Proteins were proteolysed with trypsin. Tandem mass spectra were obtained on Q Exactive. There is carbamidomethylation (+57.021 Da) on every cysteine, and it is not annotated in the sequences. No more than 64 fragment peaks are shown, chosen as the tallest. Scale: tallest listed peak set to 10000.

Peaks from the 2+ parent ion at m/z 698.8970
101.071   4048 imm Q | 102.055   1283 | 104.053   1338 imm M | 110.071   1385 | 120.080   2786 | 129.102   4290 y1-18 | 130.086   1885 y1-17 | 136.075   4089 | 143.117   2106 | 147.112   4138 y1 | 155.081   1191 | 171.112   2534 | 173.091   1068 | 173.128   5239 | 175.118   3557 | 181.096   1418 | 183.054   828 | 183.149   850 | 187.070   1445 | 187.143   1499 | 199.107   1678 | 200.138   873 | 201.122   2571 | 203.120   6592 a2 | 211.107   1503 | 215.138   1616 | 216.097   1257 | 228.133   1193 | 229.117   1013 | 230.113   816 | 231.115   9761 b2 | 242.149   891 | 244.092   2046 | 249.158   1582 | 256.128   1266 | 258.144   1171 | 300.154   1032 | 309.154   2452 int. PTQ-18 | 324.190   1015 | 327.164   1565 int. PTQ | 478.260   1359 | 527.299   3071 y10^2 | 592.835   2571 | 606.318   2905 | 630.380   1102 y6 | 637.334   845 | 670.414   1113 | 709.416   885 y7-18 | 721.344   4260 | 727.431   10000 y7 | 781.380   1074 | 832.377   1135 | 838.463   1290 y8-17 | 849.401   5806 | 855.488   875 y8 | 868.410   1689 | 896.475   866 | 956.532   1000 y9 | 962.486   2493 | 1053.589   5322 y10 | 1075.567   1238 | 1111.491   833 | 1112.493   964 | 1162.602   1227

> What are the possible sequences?
MVIPTQPPLTATK
How sure: 99%
Next best: none found

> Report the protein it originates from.
LIM domain containing preferred translocation partner in lipoma (LPP, A0A671UR65), residues 157 to 169.

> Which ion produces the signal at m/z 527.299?
What appears at m/z 527.299 is y10^2, namely the last 10 residues (PTQPPLTATK), charge 2+.